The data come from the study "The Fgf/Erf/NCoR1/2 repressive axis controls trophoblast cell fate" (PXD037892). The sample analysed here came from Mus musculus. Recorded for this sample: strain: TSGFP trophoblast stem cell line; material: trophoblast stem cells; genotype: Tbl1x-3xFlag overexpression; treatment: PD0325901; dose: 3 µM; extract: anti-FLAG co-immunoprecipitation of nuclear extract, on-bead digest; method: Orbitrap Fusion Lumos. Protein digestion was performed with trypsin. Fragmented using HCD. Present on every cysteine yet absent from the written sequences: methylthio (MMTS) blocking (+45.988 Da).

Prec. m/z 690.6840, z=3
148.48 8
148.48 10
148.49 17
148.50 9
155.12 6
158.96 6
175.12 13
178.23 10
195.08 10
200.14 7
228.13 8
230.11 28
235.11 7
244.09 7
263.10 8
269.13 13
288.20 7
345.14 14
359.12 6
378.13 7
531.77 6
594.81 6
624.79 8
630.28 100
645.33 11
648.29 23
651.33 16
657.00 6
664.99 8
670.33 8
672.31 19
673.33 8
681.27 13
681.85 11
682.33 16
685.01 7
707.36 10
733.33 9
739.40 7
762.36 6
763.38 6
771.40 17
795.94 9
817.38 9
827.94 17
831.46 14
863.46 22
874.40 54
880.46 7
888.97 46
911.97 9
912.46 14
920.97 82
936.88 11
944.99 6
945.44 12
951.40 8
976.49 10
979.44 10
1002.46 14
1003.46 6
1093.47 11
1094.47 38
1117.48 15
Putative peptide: TQDALQQRPSVLHNTSM(ox)K, probable
Mods: oxidation on M17
Mass error: -1.1 ppm
Source protein: Nuclear receptor corepressor 2 (Ncor2, Q9WU42)
Residues: 1822-1839
Precursor neutral mass: 2069.030 Da
Order not fixed by the main ion series: Q7-L12, H13-K18
Annotation:
- y16++, 920.97
- y16-CH4SO++, 888.97
- b2, 230.11
- y15++, 863.46
- y13++, 771.40
- y14++, 827.94
- b3, 345.14
- y15-CH4SO++, 831.46
- y16-NH3++, 912.46
- y12++, 707.36
- y17-NH3++, 976.49
- y14-CH4SO++, 795.94
- y6, 733.33
- y16-H2O++, 911.97
- p-NH3+++, 685.01
- y13-CH4SO++, 739.40
- y17+++, 657.00